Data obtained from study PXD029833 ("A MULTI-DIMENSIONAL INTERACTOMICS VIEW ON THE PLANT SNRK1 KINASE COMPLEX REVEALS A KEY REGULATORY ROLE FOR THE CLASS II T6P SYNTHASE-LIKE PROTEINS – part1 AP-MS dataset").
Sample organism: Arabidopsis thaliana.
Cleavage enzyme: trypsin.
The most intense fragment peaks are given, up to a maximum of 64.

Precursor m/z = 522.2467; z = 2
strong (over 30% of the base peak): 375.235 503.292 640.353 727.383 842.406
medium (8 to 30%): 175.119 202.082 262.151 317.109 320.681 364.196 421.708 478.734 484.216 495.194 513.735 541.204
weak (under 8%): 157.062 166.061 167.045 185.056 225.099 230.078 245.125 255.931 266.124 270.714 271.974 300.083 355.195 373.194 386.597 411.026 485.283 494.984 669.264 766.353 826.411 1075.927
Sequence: SNDSHQLSR
Conf.: 99%
Other candidates: none found
Theoretical neutral mass: 1042.4792 Da; Precursor error: -0.3 ppm; Bond coverage: 8 of 8; Measured neutral mass: 1042.479 Da; Order taken from the database: none
Labelled peaks: 175.119 y1, 185.056 b2-NH3, 202.082 b2, 225.099 internal SH, 230.078 internal ND, 245.125 y2-NH3, 262.151 y2, 266.124 internal HQ, 300.083 b3-NH3, 317.109 b3, 320.681 y5²⁺, 355.195 y6-H2O²⁺, 364.196 y6²⁺, 375.235 y3, 421.708 y7²⁺, 478.734 y8²⁺, 485.283 y4-H2O, 503.292 y4, 513.735 precursor-NH3²⁺, 541.204 b5, 640.353 y5, 669.264 b6, 727.383 y6, 842.406 y7